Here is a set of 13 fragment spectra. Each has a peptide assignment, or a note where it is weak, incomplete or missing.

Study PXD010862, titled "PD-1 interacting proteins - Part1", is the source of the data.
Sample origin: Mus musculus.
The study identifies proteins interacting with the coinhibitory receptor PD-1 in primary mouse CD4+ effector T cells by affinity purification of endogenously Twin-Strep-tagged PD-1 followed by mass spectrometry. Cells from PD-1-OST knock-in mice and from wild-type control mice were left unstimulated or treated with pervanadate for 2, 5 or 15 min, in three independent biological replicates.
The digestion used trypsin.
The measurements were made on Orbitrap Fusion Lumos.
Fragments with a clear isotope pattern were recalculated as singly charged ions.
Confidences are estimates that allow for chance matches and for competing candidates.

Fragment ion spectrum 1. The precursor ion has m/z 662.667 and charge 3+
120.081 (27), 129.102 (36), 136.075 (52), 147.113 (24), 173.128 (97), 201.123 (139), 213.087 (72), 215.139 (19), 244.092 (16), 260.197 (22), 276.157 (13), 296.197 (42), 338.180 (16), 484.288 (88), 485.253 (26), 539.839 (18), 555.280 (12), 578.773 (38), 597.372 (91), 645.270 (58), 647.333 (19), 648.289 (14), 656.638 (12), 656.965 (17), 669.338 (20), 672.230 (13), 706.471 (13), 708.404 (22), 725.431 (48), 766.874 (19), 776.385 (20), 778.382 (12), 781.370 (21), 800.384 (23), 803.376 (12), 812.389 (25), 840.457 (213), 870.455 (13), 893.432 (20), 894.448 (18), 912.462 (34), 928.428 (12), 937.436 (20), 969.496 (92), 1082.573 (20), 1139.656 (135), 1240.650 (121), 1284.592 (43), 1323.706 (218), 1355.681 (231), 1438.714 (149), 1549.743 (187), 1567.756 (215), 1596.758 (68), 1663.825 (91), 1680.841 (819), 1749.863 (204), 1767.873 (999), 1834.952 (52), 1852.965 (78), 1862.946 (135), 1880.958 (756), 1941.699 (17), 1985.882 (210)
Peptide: no reliable match

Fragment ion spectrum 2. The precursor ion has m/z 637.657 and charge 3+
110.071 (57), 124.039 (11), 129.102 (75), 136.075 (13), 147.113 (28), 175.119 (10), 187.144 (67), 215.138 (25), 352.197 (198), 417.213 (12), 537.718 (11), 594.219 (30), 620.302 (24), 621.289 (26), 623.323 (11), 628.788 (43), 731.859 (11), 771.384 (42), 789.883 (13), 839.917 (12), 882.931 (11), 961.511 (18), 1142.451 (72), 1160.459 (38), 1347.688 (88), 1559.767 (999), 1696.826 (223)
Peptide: LTHGDSPSEAPVGPLGQVK with a sodium ion in place of a proton (+21.982 Da) (unlocalised) (toss-up)
Interpreted peaks: imm(H) = 110.071 | y1-H2O = 129.102 | y1 = 147.113 | a2 = 187.144 | b2 = 215.138 | b3 = 352.197 | y16-H2O++ = 771.384 | y17-H2O++ = 839.917 | b18++ = 882.931 | y16 = 1559.767 | y17 = 1696.826

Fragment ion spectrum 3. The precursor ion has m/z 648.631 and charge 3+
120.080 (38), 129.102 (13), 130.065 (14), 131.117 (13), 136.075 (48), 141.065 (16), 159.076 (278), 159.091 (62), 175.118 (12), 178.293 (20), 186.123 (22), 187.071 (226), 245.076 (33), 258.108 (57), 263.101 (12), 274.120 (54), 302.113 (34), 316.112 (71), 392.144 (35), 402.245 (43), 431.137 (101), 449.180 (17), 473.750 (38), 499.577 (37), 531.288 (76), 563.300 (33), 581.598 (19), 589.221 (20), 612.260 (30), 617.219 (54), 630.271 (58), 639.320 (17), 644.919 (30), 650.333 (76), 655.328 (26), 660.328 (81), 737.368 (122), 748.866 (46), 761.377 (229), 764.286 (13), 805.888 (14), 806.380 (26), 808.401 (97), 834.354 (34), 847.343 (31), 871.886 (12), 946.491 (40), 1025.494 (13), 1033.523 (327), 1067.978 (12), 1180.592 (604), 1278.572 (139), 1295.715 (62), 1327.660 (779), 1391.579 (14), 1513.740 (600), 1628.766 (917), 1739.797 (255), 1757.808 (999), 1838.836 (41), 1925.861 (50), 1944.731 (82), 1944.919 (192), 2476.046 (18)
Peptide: DAEDWFFSK(+57.02)TEELNR (very likely)
Molecular formula: C86H122N22O30
Bonds covered: 12 of 14
Interpreted peaks: imm(F) = 120.080 | a2 = 159.076 | imm(W) = 159.091 | y1 = 175.118 | b2 = 187.071 | internal ED = 245.076 | internal DW-CO = 274.120 | internal DW = 302.113 | b3 = 316.112 | y3 = 402.245 | b4 = 431.137 | internal DWF = 449.180 | y7++ = 473.750 | y4 = 531.288 | a5 = 589.221 | b5 = 617.219 | y10-H2O++ = 655.328 | y5 = 660.328 | y11-NH3++ = 748.866 | y6 = 761.377 | b6 = 764.286 | y12-H2O++ = 805.888 | y12-NH3++ = 806.380 | y7 = 946.491 | y8 = 1033.523 | y9 = 1180.592 | y10 = 1327.660 | y11 = 1513.740 | y12 = 1628.766 | y13-H2O = 1739.797 | y13 = 1757.808

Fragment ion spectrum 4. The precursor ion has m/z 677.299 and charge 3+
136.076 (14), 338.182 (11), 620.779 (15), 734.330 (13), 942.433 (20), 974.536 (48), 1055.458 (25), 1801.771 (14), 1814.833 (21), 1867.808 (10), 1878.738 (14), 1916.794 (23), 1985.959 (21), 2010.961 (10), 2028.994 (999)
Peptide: LDS(+27.99)ELKNM(+15.99)QDMVEDYR (long shot); else LDS(+27.99)ELKNMQDM(+15.99)VEDYR (long shot)
These differ only in where the modification sits.
Interpreted peaks (best match): imm(Y) = 136.076 | y2 = 338.182 | y8 = 1055.458 | y14 = 1801.771 | y15 = 1916.794

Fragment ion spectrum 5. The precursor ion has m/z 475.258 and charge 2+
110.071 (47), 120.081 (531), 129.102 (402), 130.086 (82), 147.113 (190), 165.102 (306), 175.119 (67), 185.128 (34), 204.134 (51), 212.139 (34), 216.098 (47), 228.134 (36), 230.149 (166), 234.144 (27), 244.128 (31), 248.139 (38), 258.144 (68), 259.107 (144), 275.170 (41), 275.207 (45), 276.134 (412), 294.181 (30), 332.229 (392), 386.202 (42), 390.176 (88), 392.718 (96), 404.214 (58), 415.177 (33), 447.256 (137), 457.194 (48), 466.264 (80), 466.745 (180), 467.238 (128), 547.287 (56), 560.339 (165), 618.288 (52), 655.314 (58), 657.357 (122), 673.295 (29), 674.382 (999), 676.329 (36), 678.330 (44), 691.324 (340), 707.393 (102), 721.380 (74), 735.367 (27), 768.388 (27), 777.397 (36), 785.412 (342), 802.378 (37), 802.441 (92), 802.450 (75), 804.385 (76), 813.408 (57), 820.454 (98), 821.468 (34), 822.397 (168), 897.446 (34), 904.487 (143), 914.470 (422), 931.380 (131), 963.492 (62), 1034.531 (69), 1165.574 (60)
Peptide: FQNLDK(+57.02)K (likely)
Interpreted peaks: imm(F) = 120.081 | y1-H2O = 129.102 | y1-NH3 = 130.086 | y1 = 147.113 | internal NL = 228.134 | a2 = 248.139 | b2-NH3 = 259.107 | b2 = 276.134 | y2 = 332.229 | b3 = 390.176 | y6-H2O++ = 392.718 | y3 = 447.256 | precursor-NH3++ = 466.745 | y4 = 560.339 | b5 = 618.288 | y5-NH3 = 657.357 | y5 = 674.382 | y6-NH3 = 785.412 | y6 = 802.441

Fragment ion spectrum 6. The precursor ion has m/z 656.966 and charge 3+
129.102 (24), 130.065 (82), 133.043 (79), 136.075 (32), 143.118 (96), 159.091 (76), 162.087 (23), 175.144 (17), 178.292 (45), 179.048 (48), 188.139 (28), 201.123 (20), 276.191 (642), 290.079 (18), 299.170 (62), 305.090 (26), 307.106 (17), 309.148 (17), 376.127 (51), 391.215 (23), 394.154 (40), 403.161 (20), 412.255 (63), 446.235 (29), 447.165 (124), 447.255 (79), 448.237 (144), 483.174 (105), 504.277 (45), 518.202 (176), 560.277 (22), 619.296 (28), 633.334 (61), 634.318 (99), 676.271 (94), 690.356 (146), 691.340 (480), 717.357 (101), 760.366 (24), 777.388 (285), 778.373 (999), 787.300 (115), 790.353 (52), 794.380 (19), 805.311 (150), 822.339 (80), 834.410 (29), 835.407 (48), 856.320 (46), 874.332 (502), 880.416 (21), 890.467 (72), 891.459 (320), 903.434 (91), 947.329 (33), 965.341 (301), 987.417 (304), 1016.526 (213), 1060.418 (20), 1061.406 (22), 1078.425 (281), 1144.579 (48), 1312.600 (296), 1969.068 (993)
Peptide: (+43.01)-EMGMLAEC(+57.02)LLTEIQC(+57.02)K (toss-up)
Interpreted peaks: y1-H2O = 129.102 | imm(C(cam)) = 133.043 | internal EC(+57.02)L = 403.161 | y7++ = 446.235 | b6 = 676.271 | y6-H2O = 760.366 | y6 = 778.373 | b7-H2O = 787.300 | b7 = 805.311 | y7 = 891.459 | b8-H2O = 947.329 | b8 = 965.341 | b9-H2O = 1060.418 | b9 = 1078.425

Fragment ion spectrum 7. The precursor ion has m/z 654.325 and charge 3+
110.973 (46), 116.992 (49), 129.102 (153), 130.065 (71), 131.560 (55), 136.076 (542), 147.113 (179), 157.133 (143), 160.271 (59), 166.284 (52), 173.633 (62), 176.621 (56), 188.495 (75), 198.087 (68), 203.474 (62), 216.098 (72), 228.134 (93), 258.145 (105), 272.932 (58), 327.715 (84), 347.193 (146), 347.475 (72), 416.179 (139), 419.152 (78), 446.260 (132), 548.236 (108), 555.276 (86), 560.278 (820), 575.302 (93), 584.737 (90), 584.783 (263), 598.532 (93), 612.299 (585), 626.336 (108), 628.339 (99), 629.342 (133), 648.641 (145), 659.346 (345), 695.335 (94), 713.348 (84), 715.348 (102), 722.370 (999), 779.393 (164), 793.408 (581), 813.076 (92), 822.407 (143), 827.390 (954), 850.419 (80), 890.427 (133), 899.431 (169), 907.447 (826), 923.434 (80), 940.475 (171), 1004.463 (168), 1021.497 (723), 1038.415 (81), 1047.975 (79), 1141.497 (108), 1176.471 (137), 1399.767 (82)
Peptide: (+57.02)-KDDPVTNLNNAFEVAEK (long shot); else KD(+57.02)DPVTNLNNAFEVAEK (long shot); else KDD(+57.02)PVTNLNNAFEVAEK (long shot)
These differ only in where the modification sits.
Interpreted peaks (best match): y1-H2O = 129.102 | y1 = 147.113 | internal TN-H2O = 198.087 | internal TN = 216.098 | internal NL = 228.134 | y2-H2O = 258.145 | y3 = 347.193 | b3 = 416.179 | y4 = 446.260 | y5 = 575.302 | b10++ = 584.783 | b5 = 612.299 | b6-H2O = 695.335 | b6 = 713.348 | y6 = 722.370 | y7 = 793.408 | y15-NH3++ = 822.407 | b7 = 827.390 | y8-NH3 = 890.427 | y8 = 907.447 | b8 = 940.475 | y9-NH3 = 1004.463 | y9 = 1021.497

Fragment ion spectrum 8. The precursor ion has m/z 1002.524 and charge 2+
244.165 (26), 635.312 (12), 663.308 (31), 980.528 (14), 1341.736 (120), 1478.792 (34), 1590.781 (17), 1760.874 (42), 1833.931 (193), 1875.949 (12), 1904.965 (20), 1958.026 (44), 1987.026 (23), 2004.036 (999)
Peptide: GAEAELVVM(+15.99)RRLHLSER, carrying a sodium ion in place of a proton (+21.982 Da) at an undetermined site (toss-up)
Interpreted peaks: y5 = 663.308 | b12 = 1341.736 | b13 = 1478.792 | y15 = 1875.949 | precursor = 2004.036

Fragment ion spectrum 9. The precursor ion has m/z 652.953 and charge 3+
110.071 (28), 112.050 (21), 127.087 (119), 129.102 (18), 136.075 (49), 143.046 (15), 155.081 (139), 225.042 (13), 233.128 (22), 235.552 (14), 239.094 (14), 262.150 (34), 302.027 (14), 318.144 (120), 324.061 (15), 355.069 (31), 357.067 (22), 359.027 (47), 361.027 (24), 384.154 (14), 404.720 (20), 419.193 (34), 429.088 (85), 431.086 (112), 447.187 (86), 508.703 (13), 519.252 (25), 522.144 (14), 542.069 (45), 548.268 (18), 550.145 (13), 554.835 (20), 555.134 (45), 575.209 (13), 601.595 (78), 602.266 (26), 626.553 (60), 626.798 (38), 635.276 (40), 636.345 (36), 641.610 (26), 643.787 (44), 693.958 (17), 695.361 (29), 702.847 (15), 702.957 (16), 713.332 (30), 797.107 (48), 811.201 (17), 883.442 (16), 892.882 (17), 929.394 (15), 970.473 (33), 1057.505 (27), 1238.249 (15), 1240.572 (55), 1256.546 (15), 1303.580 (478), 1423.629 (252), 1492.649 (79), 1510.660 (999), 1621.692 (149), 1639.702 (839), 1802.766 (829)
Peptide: GPYESGS(+27.99)GHSSGLGHQESR (likely); else GPYES(+27.99)GSGHSSGLGHQESR (long shot)
These differ only in where the modification sits.
Interpreted peaks (best match): imm(H) = 110.071 | a2 = 127.087 | imm(Y) = 136.075 | b2 = 155.081 | y2 = 262.150 | b3 = 318.144 | a4 = 419.193 | b4 = 447.187 | y4 = 519.252 | y17+++ = 601.595 | y6 = 713.332 | y8 = 883.442 | y17-H2O++ = 892.882 | y9 = 970.473 | y10 = 1057.505 | y14 = 1423.629 | y15-H2O = 1492.649 | y15 = 1510.660 | y16-H2O = 1621.692 | y16 = 1639.702 | y17 = 1802.766

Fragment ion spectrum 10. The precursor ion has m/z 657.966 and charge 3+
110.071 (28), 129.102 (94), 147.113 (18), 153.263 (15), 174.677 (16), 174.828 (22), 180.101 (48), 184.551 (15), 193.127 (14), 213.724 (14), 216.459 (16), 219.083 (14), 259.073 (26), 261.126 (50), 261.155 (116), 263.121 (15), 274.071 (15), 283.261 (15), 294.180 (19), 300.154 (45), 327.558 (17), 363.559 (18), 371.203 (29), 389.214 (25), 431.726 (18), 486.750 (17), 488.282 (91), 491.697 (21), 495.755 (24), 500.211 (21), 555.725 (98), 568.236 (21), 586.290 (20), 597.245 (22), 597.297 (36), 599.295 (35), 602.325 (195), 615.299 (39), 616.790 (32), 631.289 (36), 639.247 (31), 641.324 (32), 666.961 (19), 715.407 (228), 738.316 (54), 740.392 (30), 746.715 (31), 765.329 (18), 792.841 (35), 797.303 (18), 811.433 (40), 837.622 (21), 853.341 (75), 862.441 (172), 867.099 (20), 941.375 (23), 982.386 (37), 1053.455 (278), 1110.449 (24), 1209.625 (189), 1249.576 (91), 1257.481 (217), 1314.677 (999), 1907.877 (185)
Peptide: MSM(+31.99)KEVDEQM(+15.99)LNVQNK (likely); else M(+31.99)SMKEVDEQM(+15.99)LNVQNK (long shot)
These differ only in where the modification sits.
Interpreted peaks (best match): y1-H2O = 129.102 | y1 = 147.113 | b2 = 219.083 | y2 = 261.155 | y3-H2O = 371.203 | y3 = 389.214 | y7++ = 431.726 | y4 = 488.282 | b8++ = 491.697 | y8++ = 495.755 | b9++ = 555.725 | y5 = 602.325 | b5 = 639.247 | y6 = 715.407 | b6 = 738.316 | b7 = 853.341 | y7 = 862.441 | b8 = 982.386 | b9 = 1110.449 | b10 = 1257.481

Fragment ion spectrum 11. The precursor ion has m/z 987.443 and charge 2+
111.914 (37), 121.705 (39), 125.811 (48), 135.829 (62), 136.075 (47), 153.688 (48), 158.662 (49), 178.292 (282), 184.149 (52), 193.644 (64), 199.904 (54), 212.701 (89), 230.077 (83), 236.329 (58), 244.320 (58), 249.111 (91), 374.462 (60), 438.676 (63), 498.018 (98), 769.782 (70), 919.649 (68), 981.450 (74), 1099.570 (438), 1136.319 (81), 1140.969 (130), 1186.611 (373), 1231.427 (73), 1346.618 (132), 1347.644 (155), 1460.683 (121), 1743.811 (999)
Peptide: DNPWNC(+57.02)SPETNLEQLR selected as M+1 (very likely)
Molecular formula: C82H125N25O30S
Bonds covered: 5 of 15
Protein: CD160 antigen (Cd160, O88875)
Interpreted peaks: b2 = 230.077 | y9 = 1099.570 | y10 = 1186.611 | y11 = 1346.618 | y12 = 1460.683 | y14 = 1743.811

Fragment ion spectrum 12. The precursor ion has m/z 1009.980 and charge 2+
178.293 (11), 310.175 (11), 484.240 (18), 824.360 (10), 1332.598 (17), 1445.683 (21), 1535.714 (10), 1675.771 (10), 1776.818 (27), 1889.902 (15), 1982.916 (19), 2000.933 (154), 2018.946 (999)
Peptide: ELTTEIDNNIEQISSYK and a sodium ion in place of a proton (+21.982 Da), position not fixed by the fragments (toss-up)
Interpreted peaks: y2 = 310.175 | y4 = 484.240 | b7 = 824.360 | y11 = 1332.598 | y12 = 1445.683 | b13 = 1535.714 | y14 = 1675.771 | y15 = 1776.818 | y16 = 1889.902 | precursor = 2018.946

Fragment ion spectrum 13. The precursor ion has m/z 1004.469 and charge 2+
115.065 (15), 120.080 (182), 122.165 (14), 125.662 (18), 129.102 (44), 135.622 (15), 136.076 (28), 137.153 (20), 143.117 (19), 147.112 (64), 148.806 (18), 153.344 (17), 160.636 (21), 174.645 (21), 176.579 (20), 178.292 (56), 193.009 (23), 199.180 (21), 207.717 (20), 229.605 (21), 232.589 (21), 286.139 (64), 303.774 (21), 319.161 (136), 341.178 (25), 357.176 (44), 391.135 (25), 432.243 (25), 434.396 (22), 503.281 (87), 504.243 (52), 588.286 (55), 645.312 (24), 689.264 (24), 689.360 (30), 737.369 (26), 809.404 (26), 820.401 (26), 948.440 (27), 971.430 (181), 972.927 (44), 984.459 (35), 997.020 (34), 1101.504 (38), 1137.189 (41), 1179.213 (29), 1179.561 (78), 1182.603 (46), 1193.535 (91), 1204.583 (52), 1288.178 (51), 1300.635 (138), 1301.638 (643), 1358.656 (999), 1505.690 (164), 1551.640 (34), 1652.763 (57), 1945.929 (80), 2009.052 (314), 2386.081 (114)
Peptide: N(+0.98)GIAFM(+15.99)GPPSQAMWALGDK (near certain)
Molecular formula: C89H134N22O27S2
Bonds covered: 10 of 18
Protein: Acetyl-CoA carboxylase 1 (Acaca, Q5SWU9)
Interpreted peaks: imm(F) = 120.080 | y1-H2O = 129.102 | y1 = 147.112 | b3 = 286.139 | y3 = 319.161 | b4 = 357.176 | y4 = 432.243 | y5 = 503.281 | b5 = 504.243 | y6 = 689.360 | y7 = 820.401 | b10-H2O = 971.430 | y12 = 1300.635